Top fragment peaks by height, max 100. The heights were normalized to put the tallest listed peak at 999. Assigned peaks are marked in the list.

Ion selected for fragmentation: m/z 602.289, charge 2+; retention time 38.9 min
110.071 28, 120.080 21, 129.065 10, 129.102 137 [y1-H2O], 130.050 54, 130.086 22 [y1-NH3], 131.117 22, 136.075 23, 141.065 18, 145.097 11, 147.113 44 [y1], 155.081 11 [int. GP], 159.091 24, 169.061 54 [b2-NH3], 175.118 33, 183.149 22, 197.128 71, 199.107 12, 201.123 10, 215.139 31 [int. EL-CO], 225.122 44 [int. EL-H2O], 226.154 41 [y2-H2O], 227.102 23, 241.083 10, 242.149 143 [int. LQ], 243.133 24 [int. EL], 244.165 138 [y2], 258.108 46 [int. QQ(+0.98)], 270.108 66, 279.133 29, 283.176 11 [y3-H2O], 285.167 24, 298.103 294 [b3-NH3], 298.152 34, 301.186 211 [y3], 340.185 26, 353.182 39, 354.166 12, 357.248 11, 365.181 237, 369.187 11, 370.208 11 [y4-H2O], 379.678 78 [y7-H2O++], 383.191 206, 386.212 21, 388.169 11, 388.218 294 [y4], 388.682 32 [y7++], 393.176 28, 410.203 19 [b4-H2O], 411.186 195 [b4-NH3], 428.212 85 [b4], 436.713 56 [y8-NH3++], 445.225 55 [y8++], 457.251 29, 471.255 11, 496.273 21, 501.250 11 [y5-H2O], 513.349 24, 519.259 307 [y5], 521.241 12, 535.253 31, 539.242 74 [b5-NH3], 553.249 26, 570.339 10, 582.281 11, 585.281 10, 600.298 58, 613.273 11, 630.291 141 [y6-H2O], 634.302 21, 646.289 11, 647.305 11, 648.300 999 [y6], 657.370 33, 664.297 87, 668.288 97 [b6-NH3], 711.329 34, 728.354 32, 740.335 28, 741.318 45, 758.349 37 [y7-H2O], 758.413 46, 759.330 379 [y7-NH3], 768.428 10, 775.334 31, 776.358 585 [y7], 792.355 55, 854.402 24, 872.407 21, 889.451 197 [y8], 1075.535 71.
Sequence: QGELQQ(+0.98)MSGPK (98%)
Modified residues: deamidation on Q6; Calculated mass: 1202.5601 Da; Intensity explained: 71%; Bonds covered: 8 of 10; Order not shown by the fragments: Q1-E3

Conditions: In terms of species, the sample is from Homo sapiens. Digestion: trypsin. Tandem mass spectra were obtained by HCD.